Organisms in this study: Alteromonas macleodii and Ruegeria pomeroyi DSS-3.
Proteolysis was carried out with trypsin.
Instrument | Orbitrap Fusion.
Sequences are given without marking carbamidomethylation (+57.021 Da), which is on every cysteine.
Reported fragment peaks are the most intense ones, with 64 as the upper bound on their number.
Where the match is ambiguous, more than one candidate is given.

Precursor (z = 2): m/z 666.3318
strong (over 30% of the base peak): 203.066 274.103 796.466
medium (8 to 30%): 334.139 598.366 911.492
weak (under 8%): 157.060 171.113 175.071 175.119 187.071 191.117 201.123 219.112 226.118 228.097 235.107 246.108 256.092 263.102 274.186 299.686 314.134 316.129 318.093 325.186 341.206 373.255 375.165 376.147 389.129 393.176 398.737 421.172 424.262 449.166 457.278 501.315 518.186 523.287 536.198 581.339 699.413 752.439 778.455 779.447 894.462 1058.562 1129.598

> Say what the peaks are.
175.119  y1 +R
274.186  y2 +V
373.255  y3 +V
501.315  y4 +Q
598.366  y5 +P
699.413  y6 +T
796.466  y7 +P
398.737  y7^2
911.492  y8 +D
1058.562  y9 +F
1129.598  y10 +A
203.066  b2 +SD
274.103  b3 +A
421.172  b4 +F
536.198  b5 +D
581.339  y5-NH3
341.206  y6-H2O^2
778.455  y7-H2O
779.447  y7-NH3
894.462  y8-NH3
256.092  b3-H2O
518.186  b5-H2O
175.071  a2
246.108  a3
393.176  a4
187.071  internal-DA
191.117  internal-AF-CO
219.112  internal-AF
226.118  internal-PQ
235.107  internal-FD-CO
263.102  internal-FD
314.134  internal-DPT
325.186  internal-PQV
334.139  internal-DAF
449.166  internal-DAFD
523.287  internal-PTPQV

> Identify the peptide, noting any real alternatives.
SDAFDPTPQVVR
Confidence in the match: near certain, 99%

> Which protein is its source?
ErfK/YbiS/YcfS/YnhG family protein/Tat domain protein (SPO0438, Q5LWA4, Ruegeria pomeroyi), residues 26 to 37.

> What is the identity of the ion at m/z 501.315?
m/z 501.315: y4, the last 4 residues (QVVR), charge 1+.

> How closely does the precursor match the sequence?
Using the theoretical m/z of 666.3331, one obtains an error of -2.0 ppm.